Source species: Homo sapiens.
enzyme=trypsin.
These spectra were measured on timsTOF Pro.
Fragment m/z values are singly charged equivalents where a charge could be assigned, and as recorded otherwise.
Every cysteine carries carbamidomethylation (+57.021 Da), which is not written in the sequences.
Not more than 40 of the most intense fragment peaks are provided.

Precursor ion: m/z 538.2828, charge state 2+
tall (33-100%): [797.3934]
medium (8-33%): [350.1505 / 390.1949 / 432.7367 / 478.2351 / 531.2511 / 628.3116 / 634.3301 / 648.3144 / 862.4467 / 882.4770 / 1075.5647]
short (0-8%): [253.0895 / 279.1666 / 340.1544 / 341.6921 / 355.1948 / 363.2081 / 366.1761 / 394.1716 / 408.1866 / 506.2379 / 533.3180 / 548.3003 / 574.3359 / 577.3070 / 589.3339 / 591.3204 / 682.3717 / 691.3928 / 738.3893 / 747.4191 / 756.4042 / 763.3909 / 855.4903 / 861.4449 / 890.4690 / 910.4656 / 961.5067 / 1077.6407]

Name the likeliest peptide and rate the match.
YGVKPHDIF - 99%

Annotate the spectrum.
279.1666 [y2]; 341.6921 [b6^2+]; 366.1761 [HDI internal]; 390.1949 [b7-H2O^2+]; 531.2511 [y4]; 628.3116 [y5]; 682.3717 [b6]; 738.3893 [y6-H2O]; 756.4042 [y6]; 797.3934 [b7]; 882.4770 [a8]; 910.4656 [b8]

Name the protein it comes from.
Calponin-1 (CNN1, P51911), residues 98 to 106.

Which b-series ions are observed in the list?
b6, b7 and b8.

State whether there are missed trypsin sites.
The peptide contains none.

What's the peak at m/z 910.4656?
You are looking at b8 at m/z 910.4656, which corresponds to the first 8 residues (YGVKPHDI), charge 1+.